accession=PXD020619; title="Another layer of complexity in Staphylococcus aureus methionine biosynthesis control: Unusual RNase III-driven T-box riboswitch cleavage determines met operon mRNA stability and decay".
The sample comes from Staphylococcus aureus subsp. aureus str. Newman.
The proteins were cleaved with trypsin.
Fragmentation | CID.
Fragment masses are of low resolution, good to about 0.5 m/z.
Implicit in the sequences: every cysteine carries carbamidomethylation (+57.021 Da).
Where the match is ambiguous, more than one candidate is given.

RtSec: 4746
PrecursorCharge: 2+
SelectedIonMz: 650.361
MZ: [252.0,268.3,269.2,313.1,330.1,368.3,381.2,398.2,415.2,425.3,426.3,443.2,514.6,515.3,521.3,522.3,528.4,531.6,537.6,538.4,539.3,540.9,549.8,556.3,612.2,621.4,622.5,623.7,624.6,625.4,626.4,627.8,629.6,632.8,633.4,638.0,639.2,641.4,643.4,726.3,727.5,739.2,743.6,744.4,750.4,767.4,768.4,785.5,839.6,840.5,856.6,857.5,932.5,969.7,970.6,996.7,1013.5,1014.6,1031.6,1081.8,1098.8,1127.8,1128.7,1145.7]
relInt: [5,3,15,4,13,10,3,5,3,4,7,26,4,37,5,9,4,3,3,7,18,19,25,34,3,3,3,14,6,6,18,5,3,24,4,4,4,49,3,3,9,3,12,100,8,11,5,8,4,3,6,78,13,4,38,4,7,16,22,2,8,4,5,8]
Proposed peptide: SNQLLTQFVNK(+8), 0.99
Modified residues: a heavy SILAC label on K11
Theoretical neutral mass: 1298.7074 Da
Protein's organism: Staphylococcus aureus
Measured neutral mass: 1298.707 Da
Labelled peaks:
269.2 y2+
313.1 b3-NH3+
330.1 b3+
368.3 y3+
415.2 a4+
425.3 b4-H2O+
426.3 b4-NH3+
443.2 b4+
515.3 y4+
528.4 a5+
538.4 b5-H2O+
539.3 b5-NH3+
540.9 y9-H2O++
549.8 y9++
556.3 b5+
625.4 y5-H2O+
626.4 y5-NH3+
641.4 precursor-H2O++
643.4 y5+
727.5 y6-NH3+
744.4 y6+
767.4 b7-H2O+
785.5 b7+
839.6 y7-H2O+
857.5 y7+
932.5 b8+
970.6 y8+
1013.5 b9-H2O+
1014.6 b9-NH3+
1031.6 b9+
1098.8 y9+
1145.7 b10+